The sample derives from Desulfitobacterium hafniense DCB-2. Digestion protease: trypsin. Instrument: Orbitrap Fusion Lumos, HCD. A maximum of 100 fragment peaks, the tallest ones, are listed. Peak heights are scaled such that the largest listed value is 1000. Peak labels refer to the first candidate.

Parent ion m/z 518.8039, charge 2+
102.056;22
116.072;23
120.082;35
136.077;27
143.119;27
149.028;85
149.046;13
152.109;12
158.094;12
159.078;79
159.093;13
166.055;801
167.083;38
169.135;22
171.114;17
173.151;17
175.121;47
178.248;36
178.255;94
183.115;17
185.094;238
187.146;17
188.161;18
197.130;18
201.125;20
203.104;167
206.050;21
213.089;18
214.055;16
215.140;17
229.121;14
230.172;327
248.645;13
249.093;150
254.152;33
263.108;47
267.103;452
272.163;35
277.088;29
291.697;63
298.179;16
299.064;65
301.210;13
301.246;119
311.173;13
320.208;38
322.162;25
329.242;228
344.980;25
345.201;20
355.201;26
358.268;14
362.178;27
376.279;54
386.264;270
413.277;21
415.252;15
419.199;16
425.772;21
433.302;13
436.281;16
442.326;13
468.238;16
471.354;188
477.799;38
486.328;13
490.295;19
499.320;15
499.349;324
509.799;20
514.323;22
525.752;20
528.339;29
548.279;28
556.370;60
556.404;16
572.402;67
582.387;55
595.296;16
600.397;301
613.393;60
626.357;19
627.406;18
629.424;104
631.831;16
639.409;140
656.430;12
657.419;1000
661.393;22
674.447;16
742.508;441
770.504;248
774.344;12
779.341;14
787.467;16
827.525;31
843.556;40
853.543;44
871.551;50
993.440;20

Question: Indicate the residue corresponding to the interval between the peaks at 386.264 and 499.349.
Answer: The gap is 113.085, which matches leucine or isoleucine (L/I), residue mass 113.084.

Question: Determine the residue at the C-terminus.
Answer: Methionine, i.e. M.

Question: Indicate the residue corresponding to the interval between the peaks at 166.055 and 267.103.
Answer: Measured gap 101.048 versus residue mass 101.048: a match to threonine (T).

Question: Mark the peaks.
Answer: 166.055 is y1 +M(ox), 267.103 is y2 +T, 329.242 is b1 +(tmt)-V, 386.264 is b2 +G, 499.349 is b3 +L, 600.397 is b4 +T, 657.419 is b5 +G, 770.504 is b6 +L, 871.551 is b7 +T, 102.056 is y1-CH4SO, 203.104 is y2-CH4SO, 249.093 is y2-H2O, 362.178 is y3-H2O, 419.199 is y4-H2O, 582.387 is b4-H2O, 639.409 is b5-H2O, 853.543 is b7-H2O, 301.246 is a1, 358.268 is a2, 471.354 is a3, 572.402 is a4, 629.424 is a5, 742.508 is a6, 843.556 is a7, 509.799 is p-H2O++, 143.119 is internal-GL-CO, 159.078 is internal-TG, 171.114 is internal-GL, 187.146 is internal-LT-CO, 197.130 is internal-LT-H2O, 215.140 is internal-LT, 254.152 is internal-GLT-H2O, 272.163 is internal-GLT, 230.172 is whole tag

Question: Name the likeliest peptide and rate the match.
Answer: (tmt)-VGLTGLTM(ox) (confident)